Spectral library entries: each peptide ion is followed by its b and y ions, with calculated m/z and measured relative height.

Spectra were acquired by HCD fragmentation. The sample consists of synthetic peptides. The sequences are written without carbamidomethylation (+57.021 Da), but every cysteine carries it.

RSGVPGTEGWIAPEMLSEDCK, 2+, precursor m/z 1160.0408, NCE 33
147.113|4.6 [y1],307.143|100.0 [y2],400.230|46.2 [b4],422.170|34.8 [y3],551.213|19.0 [y4],
638.245|65.1 [y5],751.329|27.6 [y6],784.395|25.2 [b8],882.370|20.3 [y7],1027.496|19.4 [b10],
1108.465|85.5 [y9],1140.580|46.9 [b11],1179.502|53.6 [y10],1211.617|99.7 [b12],1292.586|7.0 [y11],
1437.712|21.6 [b14],1681.837|7.0 [b16]

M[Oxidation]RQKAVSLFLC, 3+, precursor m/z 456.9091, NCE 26
179.048|100.0 [y1],292.133|16.5 [y2],365.705|3.1 [b6++],465.763|20.5 [b8++],539.297|15.9 [b9++],
595.839|8.3 [b10++],631.334|5.6 [b5],730.403|6.1 [b6],930.519|5.3 [b8]

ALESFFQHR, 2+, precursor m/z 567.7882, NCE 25
175.119|14.9 [y1],185.128|73.8 [b2],294.156|0.6 [y4++],312.178|21.3 [y2],314.171|17.8 [b3],
367.690|4.8 [y5++],401.203|10.2 [b4],411.206|32.2 [y6++],440.236|24.0 [y3],475.728|87.6 [y7++],
532.270|40.5 [y8++],548.271|5.7 [b5],587.305|56.8 [y4],695.340|4.2 [b6],734.373|39.2 [y5],
821.405|88.0 [y6],823.398|2.4 [b7],950.448|100.0 [y7],960.457|7.9 [b8]

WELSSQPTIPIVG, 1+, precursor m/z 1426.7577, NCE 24
385.245|9.9 [y4],429.213|2.3 [b3],516.245|1.5 [b4],696.429|48.5 [y7],731.336|17.3 [b6],
824.488|4.7 [y8],929.436|8.1 [b8],1042.520|100.0 [b9],1111.636|2.5 [y11],1252.657|7.0 [b11],
1351.726|11.8 [b12]

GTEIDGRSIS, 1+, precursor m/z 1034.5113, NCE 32
288.119|7.7 [b3],519.289|100.0 [y5],634.315|4.7 [y6],729.353|20.3 [b7],747.400|14.3 [y7],
816.385|11.2 [b8],929.469|15.1 [b9]

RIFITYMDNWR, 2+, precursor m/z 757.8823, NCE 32
175.119|39.9 [y1],361.198|6.5 [y2],475.241|100.0 [y3],530.345|11.0 [b4],631.393|7.0 [b5],
884.372|8.3 [y6],925.496|9.5 [b7],985.420|16.7 [y7],1040.523|78.1 [b8],1098.504|8.8 [y8],
1154.566|22.9 [b9],1245.572|28.4 [y9],1358.656|21.8 [y10]

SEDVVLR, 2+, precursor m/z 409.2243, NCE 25
175.119|6.3 [y1],217.082|35.0 [b2],243.674|0.5 [y4++],288.203|9.3 [y2],301.187|0.3 [y5++],
332.109|17.5 [b3],365.708|0.3 [y6++],387.271|25.1 [y3],431.177|2.0 [b4],486.340|20.4 [y4],
530.246|0.3 [b5],601.367|100.0 [y5],730.409|3.0 [y6]

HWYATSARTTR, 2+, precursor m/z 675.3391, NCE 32
175.119|35.0 [y1],324.146|100.0 [b2],377.214|10.2 [y3],487.209|13.5 [b3],513.770|9.3 [y9++],
558.246|10.3 [b4],606.810|54.8 [y10++],863.469|20.3 [y8],1026.533|49.1 [y9],1175.559|9.0 [b10],
1212.612|16.9 [y10]

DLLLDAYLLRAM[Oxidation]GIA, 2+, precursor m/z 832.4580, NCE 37
203.139|2.6 [y2],229.118|100.0 [b2],342.202|42.7 [b3],455.286|3.9 [b4],634.334|7.2 [y6],
641.350|3.4 [b6],747.418|7.8 [y7],804.414|2.0 [b7],860.502|8.1 [y8],1023.566|6.1 [y9],
1094.603|5.5 [y10],1186.683|2.3 [b10],1209.630|8.0 [y11],1322.714|4.2 [y12]

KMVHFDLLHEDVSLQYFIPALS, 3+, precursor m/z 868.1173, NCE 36
106.050|4.7 [y1],110.071|100.0 [H immonium],219.134|42.1 [y2],260.143|2.6 [b2],290.171|5.3 [y3],
359.211|13.8 [b3],387.224|61.8 [y4],496.270|11.8 [b4],500.308|2.6 [y5],561.300|10.2 [b9++],
625.821|8.3 [b10++],643.338|8.8 [b5],683.335|40.7 [b11++],732.869|13.5 [b12++],758.365|10.8 [b6],
776.385|17.8 [b13++],809.909|3.3 [y14++],832.927|6.7 [b14++],871.449|8.2 [b7]